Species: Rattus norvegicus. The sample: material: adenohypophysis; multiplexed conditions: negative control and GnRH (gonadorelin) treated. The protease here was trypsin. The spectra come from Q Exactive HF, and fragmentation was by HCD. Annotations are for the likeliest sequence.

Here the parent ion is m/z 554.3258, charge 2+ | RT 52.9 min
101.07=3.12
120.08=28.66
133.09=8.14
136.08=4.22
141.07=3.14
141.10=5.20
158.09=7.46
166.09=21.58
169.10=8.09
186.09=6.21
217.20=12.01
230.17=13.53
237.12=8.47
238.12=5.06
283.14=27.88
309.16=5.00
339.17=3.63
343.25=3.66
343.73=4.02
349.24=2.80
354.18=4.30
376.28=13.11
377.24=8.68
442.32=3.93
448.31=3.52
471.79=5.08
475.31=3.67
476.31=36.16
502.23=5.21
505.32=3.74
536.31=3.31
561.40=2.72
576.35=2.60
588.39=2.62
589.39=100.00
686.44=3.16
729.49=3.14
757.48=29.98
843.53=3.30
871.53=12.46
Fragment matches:
- 166.09: y1 +F
- 237.12: y2 +A
- 377.24: b1 +[TMT6plex]-F
- 476.31: b2 +V
- 589.39: b3 +L
- 686.44: b4 +P
- 757.48: b5 +A
- 871.53: b6 +N
- 502.23: y5-NH3
- 349.24: a1
- 448.31: a2
- 561.40: a3
- 729.49: a5
- 843.53: a6
- 141.10: PA-CO internal
- 158.09: AN-CO internal
- 169.10: PA internal
- 186.09: AN internal
- 283.14: PAN internal
- 354.18: PANA internal
- 120.08: immonium F
- 230.17: intact tag
Best hit: [TMT6plex]-FVLPANAF
Est. probability: 0.99
Other possibilities: none close
Modifications: a TMT 6/10/11-plex tag on the N-terminus | Elemental formula: C52[13C]4H83N10[15N]O12 | Precursor error: +3.9 ppm | Precursor neutral mass: 1106.637 Da | Termini: one end was not made by the enzyme